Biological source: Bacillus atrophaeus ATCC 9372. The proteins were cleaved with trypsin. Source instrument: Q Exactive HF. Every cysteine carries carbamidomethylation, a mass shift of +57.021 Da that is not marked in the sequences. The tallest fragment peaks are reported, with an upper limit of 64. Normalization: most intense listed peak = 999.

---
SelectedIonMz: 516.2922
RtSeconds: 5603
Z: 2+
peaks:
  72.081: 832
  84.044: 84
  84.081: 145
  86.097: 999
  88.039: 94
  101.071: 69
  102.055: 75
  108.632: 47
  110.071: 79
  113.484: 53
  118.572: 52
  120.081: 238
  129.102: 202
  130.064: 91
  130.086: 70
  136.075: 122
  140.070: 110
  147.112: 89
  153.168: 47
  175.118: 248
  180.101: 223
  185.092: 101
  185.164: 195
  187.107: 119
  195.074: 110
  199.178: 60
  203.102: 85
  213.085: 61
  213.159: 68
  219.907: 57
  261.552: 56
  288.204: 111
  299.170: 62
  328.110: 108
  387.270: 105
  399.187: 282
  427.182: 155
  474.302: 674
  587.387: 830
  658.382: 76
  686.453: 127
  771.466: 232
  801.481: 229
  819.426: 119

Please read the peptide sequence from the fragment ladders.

Since the precursor at m/z 516.2922 has charge 2+, its neutral mass is 1030.570 Da.

y ladder, read from the C-terminal end, beginning with water plus a proton (19.018):
y1 175.118: +156.100 = R
y2 288.204: +113.086 = L/I
y3 387.270: +99.066 = V
y4 474.302: +87.032 = S
y5 587.387: +113.085 = L/I
y6 686.453: +99.066 = V
y7 801.481: +115.028 = D
Step from the final y ion to the whole peptide (MH+): 230.10 = possibly E + T, or M + V

Result: <gap 230.10>DVLSVLR, incomplete where a mass is shown. Each L may be isoleucine.

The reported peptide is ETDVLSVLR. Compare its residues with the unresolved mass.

ET accounts for the 230.10 gap (calc. 230.090).
Whole peptide: calculated 1030.566 Da, measured 1030.570.

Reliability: 99%
Ions assigned:
72.081 imm V
84.044 imm E-H2O
86.097 imm L/I
88.039 imm D
102.055 a1
175.118 y1
185.164 internal-VL-CO
187.107 internal-SV
203.102 a2
213.085 b2-H2O
213.159 internal-VL
288.204 y2
328.110 b3-H2O
387.270 y3
427.182 b4-H2O
474.302 y4
587.387 y5
686.453 y6
801.481 y7